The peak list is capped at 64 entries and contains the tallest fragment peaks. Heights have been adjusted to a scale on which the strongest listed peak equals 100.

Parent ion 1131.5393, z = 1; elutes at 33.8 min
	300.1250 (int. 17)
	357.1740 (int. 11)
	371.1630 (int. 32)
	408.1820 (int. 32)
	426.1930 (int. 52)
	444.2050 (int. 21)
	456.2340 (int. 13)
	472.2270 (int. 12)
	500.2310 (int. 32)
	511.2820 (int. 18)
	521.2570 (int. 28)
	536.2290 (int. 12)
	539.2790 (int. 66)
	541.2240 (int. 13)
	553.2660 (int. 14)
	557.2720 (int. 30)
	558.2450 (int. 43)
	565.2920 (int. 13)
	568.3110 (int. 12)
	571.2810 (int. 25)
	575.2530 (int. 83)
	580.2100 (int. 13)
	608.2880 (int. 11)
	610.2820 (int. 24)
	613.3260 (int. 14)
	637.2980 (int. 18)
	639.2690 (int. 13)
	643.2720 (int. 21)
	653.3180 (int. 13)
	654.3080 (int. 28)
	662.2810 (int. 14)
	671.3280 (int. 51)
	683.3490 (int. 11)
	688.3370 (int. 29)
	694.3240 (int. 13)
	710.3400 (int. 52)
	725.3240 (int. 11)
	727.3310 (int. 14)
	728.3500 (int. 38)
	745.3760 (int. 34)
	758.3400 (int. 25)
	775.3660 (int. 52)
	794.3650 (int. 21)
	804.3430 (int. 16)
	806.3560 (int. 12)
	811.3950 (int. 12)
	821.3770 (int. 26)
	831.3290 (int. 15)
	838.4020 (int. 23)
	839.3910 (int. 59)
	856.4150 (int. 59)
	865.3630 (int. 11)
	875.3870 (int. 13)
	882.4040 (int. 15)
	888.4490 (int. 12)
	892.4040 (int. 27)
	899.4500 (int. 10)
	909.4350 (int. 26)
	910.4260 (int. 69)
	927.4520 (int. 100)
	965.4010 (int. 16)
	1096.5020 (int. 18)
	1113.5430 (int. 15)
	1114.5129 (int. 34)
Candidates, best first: {"ENISINGQAW": "99%"}
Modifications: none
Elemental formula: C49H74N14O17
Error: -3.2 ppm
Share of listed intensity explained: 50%
Bond coverage: 8 of 9
Protein match: Kinetochore-associated protein NSL1 homolog (NSL1, Q96IY1)
Protein positions: 86-95
Taxon: Homo sapiens
Stretches of unproven order: E1-N2
Fragment matches:
	300.1250 (int. 17) <internal-NGQ>
	357.1740 (int. 11) <b3>
	371.1630 (int. 32) <internal-NGQA>
	408.1820 (int. 32) <unassigned>
	426.1930 (int. 52) <unassigned>
	444.2050 (int. 21) <b4>
	456.2340 (int. 13) <unassigned>
	472.2270 (int. 12) <unassigned>
	500.2310 (int. 32) <unassigned>
	511.2820 (int. 18) <unassigned>
	521.2570 (int. 28) <unassigned>
	536.2290 (int. 12) <unassigned>
	539.2790 (int. 66) <b5-H2O>
	541.2240 (int. 13) <unassigned>
	553.2660 (int. 14) <unassigned>
	557.2720 (int. 30) <unassigned>
	558.2450 (int. 43) <unassigned>
	565.2920 (int. 13) <unassigned>
	568.3110 (int. 12) <unassigned>
	571.2810 (int. 25) <unassigned>
	575.2530 (int. 83) <y5>
	580.2100 (int. 13) <unassigned>
	608.2880 (int. 11) <unassigned>
	610.2820 (int. 24) <unassigned>
	613.3260 (int. 14) <unassigned>
	637.2980 (int. 18) <unassigned>
	639.2690 (int. 13) <unassigned>
	643.2720 (int. 21) <unassigned>
	653.3180 (int. 13) <b6-H2O>
	654.3080 (int. 28) <b6-NH3>
	662.2810 (int. 14) <unassigned>
	671.3280 (int. 51) <b6>
	683.3490 (int. 11) <unassigned>
	688.3370 (int. 29) <y6>
	694.3240 (int. 13) <unassigned>
	710.3400 (int. 52) <b7-H2O>
	725.3240 (int. 11) <unassigned>
	727.3310 (int. 14) <unassigned>
	728.3500 (int. 38) <b7>
	745.3760 (int. 34) <unassigned>
	758.3400 (int. 25) <y7-NH3>
	775.3660 (int. 52) <y7>
	794.3650 (int. 21) <unassigned>
	804.3430 (int. 16) <unassigned>
	806.3560 (int. 12) <unassigned>
	811.3950 (int. 12) <unassigned>
	821.3770 (int. 26) <unassigned>
	831.3290 (int. 15) <unassigned>
	838.4020 (int. 23) <b8-H2O>
	839.3910 (int. 59) <unassigned>
	856.4150 (int. 59) <b8>
	865.3630 (int. 11) <unassigned>
	875.3870 (int. 13) <unassigned>
	882.4040 (int. 15) <unassigned>
	888.4490 (int. 12) <y8>
	892.4040 (int. 27) <unassigned>
	899.4500 (int. 10) <a9>
	909.4350 (int. 26) <b9-H2O>
	910.4260 (int. 69) <b9-NH3>
	927.4520 (int. 100) <b9>
	965.4010 (int. 16) <unassigned>
	1096.5020 (int. 18) <unassigned>
	1113.5430 (int. 15) <unassigned>
	1114.5129 (int. 34) <prec-NH3>

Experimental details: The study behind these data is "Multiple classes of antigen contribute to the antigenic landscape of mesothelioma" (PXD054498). Material from Homo sapiens was analysed. Sample conditions: material: pleural effusion cells; clinical group: epithelioid malignant pleural mesothelioma; extract: HLA class I peptides (W6/32 immunoprecipitation). Measurement was carried out with no protease digestion. Source instrument: Bruker Daltonics timsTOF series.